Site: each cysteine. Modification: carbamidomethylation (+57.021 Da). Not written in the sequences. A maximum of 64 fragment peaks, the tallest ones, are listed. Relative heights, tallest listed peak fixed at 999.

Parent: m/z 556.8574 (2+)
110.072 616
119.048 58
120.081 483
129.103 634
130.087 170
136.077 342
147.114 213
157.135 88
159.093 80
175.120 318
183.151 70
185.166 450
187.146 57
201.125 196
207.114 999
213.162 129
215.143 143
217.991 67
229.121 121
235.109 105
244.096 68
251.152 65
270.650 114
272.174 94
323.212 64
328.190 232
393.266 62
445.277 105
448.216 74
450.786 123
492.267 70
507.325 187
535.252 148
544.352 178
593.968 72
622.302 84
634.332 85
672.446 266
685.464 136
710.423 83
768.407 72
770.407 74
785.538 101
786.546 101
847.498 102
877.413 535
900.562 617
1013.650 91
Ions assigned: 129.103 -> y1-H2O, 900.562 -> y9, 185.166 -> a2, 672.446 -> y7, 328.190 -> b3, 147.114 -> y1, 201.125 -> y2-NH3, 507.325 -> y10²⁺, 544.352 -> y6, 130.087 -> y1-NH3, 213.162 -> b2, 450.786 -> y9²⁺, 445.277 -> y5, 785.538 -> y8, 786.546 -> y8+i, 1013.650 -> y10, 393.266 -> y8²⁺
Proposed sequence: VIDIKVVAGAK
Confidence: 99%
Runners-up: n/a
Modified residues: none
Elemental formula: C51H93N13O14
Theoretical neutral mass: 1111.6965 Da
Precursor mass error: +3.4 ppm
Intensity explained: 41%
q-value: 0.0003
From protein: Pyruvate carboxylase, mitochondrial (PC, P11498)
Residues: 1120-1130
Measured neutral mass: 1111.700 Da
Order not fixed by the main ion series: V7-A10

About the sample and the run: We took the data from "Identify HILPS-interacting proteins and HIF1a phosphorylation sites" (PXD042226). The sample comes from Homo sapiens. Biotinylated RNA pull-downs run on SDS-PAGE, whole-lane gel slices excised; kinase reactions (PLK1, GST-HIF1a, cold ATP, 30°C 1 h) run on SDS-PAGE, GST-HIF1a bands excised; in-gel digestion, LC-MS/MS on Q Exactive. Sample conditions: material: RNA pull-down eluate; treatment: bait: biotinylated sense HILPS RNA. Peptides were generated by digestion with trypsin. Spectra from Q Exactive, fragmentation method HCD.